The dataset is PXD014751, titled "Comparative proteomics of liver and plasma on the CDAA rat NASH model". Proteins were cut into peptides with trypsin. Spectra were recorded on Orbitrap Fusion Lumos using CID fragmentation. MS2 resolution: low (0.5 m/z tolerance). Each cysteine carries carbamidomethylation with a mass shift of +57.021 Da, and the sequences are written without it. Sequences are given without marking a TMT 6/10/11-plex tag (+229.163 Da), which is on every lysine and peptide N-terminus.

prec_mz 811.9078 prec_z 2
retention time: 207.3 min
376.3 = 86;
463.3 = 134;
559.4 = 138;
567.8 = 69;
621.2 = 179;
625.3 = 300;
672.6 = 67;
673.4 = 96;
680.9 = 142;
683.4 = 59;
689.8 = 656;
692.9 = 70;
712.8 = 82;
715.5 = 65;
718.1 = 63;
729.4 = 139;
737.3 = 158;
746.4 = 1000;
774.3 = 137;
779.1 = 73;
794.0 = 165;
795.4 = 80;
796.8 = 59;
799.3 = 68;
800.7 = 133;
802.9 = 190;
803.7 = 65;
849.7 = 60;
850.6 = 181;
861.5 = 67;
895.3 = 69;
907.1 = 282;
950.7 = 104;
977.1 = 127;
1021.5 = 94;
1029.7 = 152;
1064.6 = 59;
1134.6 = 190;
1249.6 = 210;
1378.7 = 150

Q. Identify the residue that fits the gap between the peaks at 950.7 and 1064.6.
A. The gap amounts to 113.9; the matching residue is asparagine (N) at residue mass 114.0.

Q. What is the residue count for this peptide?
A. It has 12 residues.

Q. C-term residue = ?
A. Leucine or isoleucine, symbol L/I.

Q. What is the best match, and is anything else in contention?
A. DTINTSCDIELL 0.98

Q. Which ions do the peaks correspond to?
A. y8 (950.7) | y9 (1064.6) | b3 (559.4) | b4 (673.4) | b6 (861.5) | b7 (1021.5) | b9 (1249.6) | b10 (1378.7) | a5 (746.4) | p-H2O^2 (802.9)

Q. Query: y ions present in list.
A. y8 and y9.